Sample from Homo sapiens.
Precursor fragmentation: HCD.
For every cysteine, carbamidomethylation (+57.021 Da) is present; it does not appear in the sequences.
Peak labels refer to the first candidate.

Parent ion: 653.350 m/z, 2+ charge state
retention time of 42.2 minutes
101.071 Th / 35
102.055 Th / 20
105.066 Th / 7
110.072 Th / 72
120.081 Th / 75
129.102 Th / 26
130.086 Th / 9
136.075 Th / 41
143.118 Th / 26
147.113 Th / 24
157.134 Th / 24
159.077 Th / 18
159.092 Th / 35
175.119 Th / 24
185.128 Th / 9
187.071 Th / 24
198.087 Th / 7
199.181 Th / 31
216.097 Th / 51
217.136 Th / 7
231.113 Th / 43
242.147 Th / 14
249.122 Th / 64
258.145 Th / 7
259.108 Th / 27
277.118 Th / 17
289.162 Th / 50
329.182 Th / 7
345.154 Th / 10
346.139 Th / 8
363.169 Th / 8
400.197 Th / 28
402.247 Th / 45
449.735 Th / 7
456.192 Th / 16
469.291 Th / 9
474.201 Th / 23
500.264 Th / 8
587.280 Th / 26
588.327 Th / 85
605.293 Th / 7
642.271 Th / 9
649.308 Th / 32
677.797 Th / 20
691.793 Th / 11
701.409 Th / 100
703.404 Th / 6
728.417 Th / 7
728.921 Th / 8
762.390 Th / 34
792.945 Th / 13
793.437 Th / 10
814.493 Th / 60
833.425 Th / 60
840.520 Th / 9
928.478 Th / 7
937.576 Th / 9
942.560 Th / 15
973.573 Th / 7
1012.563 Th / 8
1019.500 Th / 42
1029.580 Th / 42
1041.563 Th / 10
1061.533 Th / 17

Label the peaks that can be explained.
{"y_1": 175.119, "y_3": 289.162, "y_4": 402.247, "y_5": 588.327, "y_6": 701.409, "y_7": 814.493, "y_8": 942.560, "y_9": 1029.580, "b_2": 277.118, "b_5": 605.293, "y_9-NH3": 1012.563, "b_2-H2O": 259.108, "b_3-H2O": 346.139, "b_4-H2O": 474.201, "b_5-H2O": 587.280, "a_1": 102.055, "a_2": 249.122, "internal SQ-H2O": 198.087, "internal SQ": 216.097, "internal SQI": 329.182, "internal FSQ-H2O": 345.154, "internal FSQ": 363.169, "imm Q": 101.071, "imm F": 120.081, "imm W": 159.092}

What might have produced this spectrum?
EFSQILWIGGR
Certainty: 0.99
Close rivals: -